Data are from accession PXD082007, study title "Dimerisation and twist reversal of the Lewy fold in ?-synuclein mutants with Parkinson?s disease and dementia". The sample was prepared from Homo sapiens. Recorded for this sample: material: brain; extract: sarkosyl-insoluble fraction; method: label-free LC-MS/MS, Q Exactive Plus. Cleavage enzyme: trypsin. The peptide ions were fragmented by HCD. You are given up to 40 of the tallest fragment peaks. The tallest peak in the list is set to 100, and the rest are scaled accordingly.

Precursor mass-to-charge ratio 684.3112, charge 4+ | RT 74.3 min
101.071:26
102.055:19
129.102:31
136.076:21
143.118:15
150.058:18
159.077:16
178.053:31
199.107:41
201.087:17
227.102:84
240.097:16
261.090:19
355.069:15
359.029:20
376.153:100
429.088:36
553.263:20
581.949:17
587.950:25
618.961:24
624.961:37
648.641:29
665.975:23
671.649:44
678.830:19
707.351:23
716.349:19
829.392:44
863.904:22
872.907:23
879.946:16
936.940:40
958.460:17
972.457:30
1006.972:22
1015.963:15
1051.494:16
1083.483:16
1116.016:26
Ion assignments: 150.058 [y1 +M] | 376.153 [y3 +PE] | 716.349 [b11++] | 829.392 [b13++ +PE] | 553.263 [b13+++] | 872.907 [b14++ +S] | 936.940 [b15++ +Q] | 624.961 [b15+++] | 972.457 [b16++ +A] | 648.641 [b16+++] | 1051.494 [b18++ +SA] | 1116.016 [b19++ +E] | 261.090 [y2-H2O] | 863.904 [b14-H2O++] | 1006.972 [b17-H2O++] | 101.071 [a1] | 159.077 [int(AS)] | 199.107 [int(PE-CO)] | 201.087 [int(AE)] | 227.102 [int(PE)] | 102.055 [Imm-E]
Likeliest peptide: QRTNFHQRFESPESQASAEQPEM
Posterior probability: 0.90
Also possible: none
Formula: C114H172N36O41S; Monoisotopic mass: 2733.2201 Da; Precursor error: -1.6 ppm; Share of listed intensity explained: 61%; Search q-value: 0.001; From protein: Vacuolar protein sorting-associated protein 26A (VPS26A, O75436); Protein positions: 305-327